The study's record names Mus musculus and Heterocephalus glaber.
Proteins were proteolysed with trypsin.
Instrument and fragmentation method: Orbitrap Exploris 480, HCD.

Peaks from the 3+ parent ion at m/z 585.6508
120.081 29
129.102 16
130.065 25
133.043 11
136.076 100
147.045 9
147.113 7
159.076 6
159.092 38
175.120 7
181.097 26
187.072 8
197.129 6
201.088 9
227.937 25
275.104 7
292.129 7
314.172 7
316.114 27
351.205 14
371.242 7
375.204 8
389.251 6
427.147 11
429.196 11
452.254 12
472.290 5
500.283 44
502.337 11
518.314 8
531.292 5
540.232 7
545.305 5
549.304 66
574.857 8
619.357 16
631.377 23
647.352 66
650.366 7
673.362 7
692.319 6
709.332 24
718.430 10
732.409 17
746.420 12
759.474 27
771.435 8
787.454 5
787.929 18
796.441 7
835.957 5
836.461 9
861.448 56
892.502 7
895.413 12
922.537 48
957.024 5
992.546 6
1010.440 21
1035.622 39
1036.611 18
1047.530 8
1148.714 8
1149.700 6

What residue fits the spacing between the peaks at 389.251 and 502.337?
The spacing comes out at 113.086. That corresponds to leucine or isoleucine (L/I), residue mass 113.084.

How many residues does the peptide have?
14 residues in total.

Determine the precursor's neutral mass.
Neutral mass: 1753.931 Da; formula: (m/z − 1.00728) × 3.

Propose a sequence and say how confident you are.
1. YQDAEILYKEILTR (prob. 99%)

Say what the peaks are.
y1 (175.120); y3 (389.251); y4 (502.337); y5 (631.377); y6 (759.474); y7 (922.537); y8 (1035.622); y8²⁺ (518.314); y9 (1148.714); y9²⁺ (574.857); y12²⁺ (732.409); y13²⁺ (796.441); y13³⁺ (531.292); b2 (292.129); y3-H2O (371.242); y13-NH3²⁺ (787.929); b2-NH3 (275.104); int. AEI (314.172); int. DAE (316.114); int. DAEI (429.196); Imm-Y (136.076)